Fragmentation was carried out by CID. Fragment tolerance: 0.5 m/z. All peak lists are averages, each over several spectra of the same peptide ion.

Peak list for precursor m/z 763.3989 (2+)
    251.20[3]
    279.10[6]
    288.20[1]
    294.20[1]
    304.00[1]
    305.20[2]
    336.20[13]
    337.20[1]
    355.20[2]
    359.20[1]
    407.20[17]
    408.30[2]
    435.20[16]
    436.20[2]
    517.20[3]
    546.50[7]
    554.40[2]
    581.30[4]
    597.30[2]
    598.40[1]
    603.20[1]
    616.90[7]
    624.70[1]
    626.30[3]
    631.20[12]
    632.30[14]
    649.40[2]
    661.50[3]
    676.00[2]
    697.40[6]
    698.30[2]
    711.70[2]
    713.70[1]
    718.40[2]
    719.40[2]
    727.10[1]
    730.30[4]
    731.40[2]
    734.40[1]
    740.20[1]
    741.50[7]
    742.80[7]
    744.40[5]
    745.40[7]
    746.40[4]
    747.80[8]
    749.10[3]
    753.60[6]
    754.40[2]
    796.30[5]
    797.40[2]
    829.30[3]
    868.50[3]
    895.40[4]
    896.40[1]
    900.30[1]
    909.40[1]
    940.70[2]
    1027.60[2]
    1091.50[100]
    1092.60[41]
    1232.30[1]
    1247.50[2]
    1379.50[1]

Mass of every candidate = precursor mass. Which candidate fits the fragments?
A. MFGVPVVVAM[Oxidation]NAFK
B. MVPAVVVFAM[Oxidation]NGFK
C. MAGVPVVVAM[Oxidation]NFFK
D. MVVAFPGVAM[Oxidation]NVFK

Best fit: A
The number of matched b and y ions is 18 for A, 5 for B, 6 for C and 5 for D.

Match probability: 99%
Fragment ions: [(1091.50, "y10"), (1092.60, "y10 13C"), (407.20, "a4"), (435.20, "b4"), (336.20, "b3"), (631.20, "b6"), (697.40, "y6"), (279.10, "b2"), (796.30, "y7"), (895.40, "y8"), (730.30, "b7"), (251.20, "a2"), (626.30, "y5"), (829.30, "b8"), (797.40, "y7 13C"), (436.20, "b4 13C"), (1247.50, "y12"), (698.30, "y6 13C"), (731.40, "b7 13C"), (896.40, "y8 13C")]